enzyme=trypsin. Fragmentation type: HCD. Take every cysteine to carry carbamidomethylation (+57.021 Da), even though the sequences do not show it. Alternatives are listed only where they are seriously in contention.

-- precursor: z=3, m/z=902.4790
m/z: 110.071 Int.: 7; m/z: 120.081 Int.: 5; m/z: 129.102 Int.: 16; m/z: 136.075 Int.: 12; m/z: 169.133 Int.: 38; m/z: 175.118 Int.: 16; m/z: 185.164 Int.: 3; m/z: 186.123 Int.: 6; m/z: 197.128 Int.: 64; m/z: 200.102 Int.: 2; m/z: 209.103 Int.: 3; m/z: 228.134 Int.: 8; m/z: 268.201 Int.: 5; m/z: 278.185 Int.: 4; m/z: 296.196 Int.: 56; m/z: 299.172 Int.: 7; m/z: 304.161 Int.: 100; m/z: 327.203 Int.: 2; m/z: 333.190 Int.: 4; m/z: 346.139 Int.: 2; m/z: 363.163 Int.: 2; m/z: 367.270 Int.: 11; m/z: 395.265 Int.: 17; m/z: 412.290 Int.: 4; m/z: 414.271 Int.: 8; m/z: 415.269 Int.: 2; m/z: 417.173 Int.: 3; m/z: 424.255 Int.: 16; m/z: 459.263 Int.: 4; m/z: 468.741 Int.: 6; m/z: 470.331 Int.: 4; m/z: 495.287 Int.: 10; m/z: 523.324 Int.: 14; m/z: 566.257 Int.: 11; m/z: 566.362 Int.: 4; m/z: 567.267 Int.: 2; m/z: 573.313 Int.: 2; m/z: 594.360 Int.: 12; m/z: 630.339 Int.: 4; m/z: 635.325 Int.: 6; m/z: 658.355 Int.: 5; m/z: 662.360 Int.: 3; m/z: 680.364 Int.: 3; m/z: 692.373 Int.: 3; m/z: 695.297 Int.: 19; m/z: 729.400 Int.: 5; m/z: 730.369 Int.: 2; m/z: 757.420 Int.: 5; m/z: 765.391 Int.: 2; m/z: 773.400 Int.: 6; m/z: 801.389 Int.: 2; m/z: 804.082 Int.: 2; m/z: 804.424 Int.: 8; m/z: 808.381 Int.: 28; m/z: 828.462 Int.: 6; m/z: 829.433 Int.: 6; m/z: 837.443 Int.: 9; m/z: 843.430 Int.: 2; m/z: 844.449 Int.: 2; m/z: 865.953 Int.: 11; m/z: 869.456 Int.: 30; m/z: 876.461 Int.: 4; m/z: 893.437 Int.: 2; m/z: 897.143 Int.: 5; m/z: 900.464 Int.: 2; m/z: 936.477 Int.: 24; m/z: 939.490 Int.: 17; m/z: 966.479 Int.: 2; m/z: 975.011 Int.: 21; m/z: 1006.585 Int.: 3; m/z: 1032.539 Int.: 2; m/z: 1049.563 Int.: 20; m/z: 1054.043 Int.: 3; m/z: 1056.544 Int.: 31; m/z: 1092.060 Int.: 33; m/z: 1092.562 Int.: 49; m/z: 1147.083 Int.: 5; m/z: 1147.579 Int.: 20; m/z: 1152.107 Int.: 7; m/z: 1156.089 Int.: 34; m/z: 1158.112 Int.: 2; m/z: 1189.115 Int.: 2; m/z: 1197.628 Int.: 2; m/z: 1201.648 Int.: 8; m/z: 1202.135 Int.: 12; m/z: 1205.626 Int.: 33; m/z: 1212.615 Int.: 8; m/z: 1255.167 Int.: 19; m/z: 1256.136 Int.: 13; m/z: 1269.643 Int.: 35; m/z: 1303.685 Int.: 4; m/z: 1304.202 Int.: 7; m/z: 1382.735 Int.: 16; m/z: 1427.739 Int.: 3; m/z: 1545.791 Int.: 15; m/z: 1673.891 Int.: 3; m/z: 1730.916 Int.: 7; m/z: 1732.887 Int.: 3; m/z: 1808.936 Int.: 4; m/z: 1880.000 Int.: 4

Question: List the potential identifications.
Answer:
#1 VPVVQAYAFGKYLGYLKIEFDER (confidence 99%)

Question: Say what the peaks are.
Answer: {"y1": 175.118, "y2": 304.161, "y4": 566.257, "y5": 695.297, "y6": 808.381, "y7": 936.477, "y7++": 468.741, "y8": 1049.563, "y9": 1212.615, "y10": 1269.643, "y10++": 635.325, "y11": 1382.735, "y12": 1545.791, "y12++": 773.400, "y13": 1673.891, "y13++": 837.443, "y14": 1730.916, "y14++": 865.953, "y15++": 939.490, "y16++": 975.011, "y17++": 1056.544, "y18++": 1092.060, "y19++": 1156.089, "y20++": 1205.626, "y20+++": 804.082, "y21++": 1255.167, "y22++": 1303.685, "y22+++": 869.456, "b2": 197.128, "b3": 296.196, "b4": 395.265, "b5": 523.324, "b6": 594.360, "b7": 757.420, "b8": 828.462, "b10": 1032.539, "b12++": 662.360, "b21++": 1201.648, "y19-H2O++": 1147.083, "y19-NH3++": 1147.579, "b3-H2O": 278.185, "a2": 169.133, "a3": 268.201, "a4": 367.270, "a6": 566.362, "internal-GK": 186.123, "internal-QA": 200.102, "internal-VQ": 228.134, "internal-VQA": 299.172, "internal-VVQ": 327.203, "internal-FGK": 333.190, "internal-QAY": 363.163, "internal-PVVQ": 424.255, "internal-PVVQAY": 658.355, "immonium F": 120.081, "immonium Y": 136.075, "y18++ 13C": 1092.562}